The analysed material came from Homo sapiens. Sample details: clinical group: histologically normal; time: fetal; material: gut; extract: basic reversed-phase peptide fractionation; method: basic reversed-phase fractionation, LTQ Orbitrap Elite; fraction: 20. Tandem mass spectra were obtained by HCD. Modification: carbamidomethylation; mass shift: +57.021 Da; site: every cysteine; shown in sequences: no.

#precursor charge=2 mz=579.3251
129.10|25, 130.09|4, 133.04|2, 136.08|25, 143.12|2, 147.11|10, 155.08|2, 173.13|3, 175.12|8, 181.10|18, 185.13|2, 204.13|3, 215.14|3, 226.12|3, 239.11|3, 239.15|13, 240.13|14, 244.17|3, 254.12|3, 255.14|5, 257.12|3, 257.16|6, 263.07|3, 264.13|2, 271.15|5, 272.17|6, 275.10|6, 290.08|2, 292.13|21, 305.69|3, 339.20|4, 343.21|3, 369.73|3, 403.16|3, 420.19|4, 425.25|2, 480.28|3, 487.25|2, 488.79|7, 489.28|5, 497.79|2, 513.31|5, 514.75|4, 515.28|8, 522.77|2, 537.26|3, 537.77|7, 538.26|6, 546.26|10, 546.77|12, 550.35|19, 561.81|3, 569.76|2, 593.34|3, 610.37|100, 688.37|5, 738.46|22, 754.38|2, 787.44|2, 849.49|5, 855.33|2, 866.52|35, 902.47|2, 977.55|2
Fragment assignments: Imm-Y = 136.08, PG internal = 155.08, y1 = 175.12, LA internal = 185.13, y2-NH3 = 255.14, QQ internal = 257.12, y5++ = 257.16, a2 = 264.13, y2 = 272.17, b2-NH3 = 275.10, b2 = 292.13, y6++ = 305.69, PGLA internal = 339.20, y3 = 343.21, y7++ = 369.73, b3-NH3 = 403.16, b3 = 420.19, y8-NH3++ = 425.25, y9-NH3++ = 489.28, y9++ = 497.79, y5 = 513.31, y6-NH3 = 593.34, y6 = 610.37, y7 = 738.46, y8-NH3 = 849.49, y8 = 866.52, y9-NH3 = 977.55
Top candidate: YQQKPGLAPR (99%)
PTMs: none
Bonds covered: 8 of 9
From protein: Immunoglobulin kappa variable 3D-20 (IGKV3D-20, A0A0C4DH25)
Residues the ladder does not order: G6-L7